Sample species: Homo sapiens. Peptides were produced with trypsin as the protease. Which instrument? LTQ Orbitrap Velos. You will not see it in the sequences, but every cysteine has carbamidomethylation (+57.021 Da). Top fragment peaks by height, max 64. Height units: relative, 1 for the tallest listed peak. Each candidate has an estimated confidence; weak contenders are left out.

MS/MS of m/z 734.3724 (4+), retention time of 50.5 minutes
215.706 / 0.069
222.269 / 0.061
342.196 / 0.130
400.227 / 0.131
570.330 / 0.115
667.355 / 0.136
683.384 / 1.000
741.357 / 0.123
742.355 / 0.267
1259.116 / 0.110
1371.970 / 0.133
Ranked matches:
1) GPTGPIGPP[Oxidation]GPAGQP[Oxidation]GDKGEGGAPGLP[Oxidation]GIAGPR: doubtful, 10%
2) GPTGPIGPP[Oxidation]GPAGQPGDKGEGGAP[Oxidation]GLP[Oxidation]GIAGPR: doubtful, 10%
3) GPTGPIGPPGPAGQP[Oxidation]GDKGEGGAP[Oxidation]GLP[Oxidation]GIAGPR: doubtful, 10%
Same sequence; the site is what is uncertain.
Fragment matches under the best match: {"y7+": 683.384, "y4+": 400.227, "y7++": 342.196, "y6+": 570.330, "b29-H2O++": 1259.116}